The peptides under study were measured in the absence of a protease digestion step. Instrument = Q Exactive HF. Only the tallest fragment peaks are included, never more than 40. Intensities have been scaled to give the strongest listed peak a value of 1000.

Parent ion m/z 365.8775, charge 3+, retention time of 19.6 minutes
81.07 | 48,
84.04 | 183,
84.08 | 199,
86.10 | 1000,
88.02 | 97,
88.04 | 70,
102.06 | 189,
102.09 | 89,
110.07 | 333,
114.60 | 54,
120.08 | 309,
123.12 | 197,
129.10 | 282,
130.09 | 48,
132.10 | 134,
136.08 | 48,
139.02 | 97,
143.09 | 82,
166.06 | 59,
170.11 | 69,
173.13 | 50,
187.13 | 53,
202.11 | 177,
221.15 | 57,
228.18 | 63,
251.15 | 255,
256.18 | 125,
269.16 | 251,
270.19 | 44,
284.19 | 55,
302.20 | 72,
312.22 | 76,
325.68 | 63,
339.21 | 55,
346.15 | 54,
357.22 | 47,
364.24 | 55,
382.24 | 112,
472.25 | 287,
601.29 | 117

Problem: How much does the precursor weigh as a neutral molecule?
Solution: 1094.611 Da; that is (m/z − 1.00728) times 3.

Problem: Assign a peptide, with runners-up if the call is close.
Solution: RVTDEILHL (almost certain)

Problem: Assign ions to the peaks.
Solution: immonium L/I at 86.10 | immonium H at 110.07 | b2-NH3++ at 120.08 | b4+ at 472.25 | y2-H2O+ at 251.15 | y2+ at 269.16 | immonium E at 102.06 | immonium E-H2O at 84.04 | y1+ at 132.10 | b2+ at 256.18 | b5+ at 601.29 | y3+ at 382.24 | immonium D at 88.04 | b3-H2O++ at 170.11 | a2+ at 228.18 | y3-H2O+ at 364.24 | b3-H2O+ at 339.21 | b3+ at 357.22

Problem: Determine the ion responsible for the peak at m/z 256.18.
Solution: That's b2+ at m/z 256.18, in other words the first 2 residues (RV), charge 1+.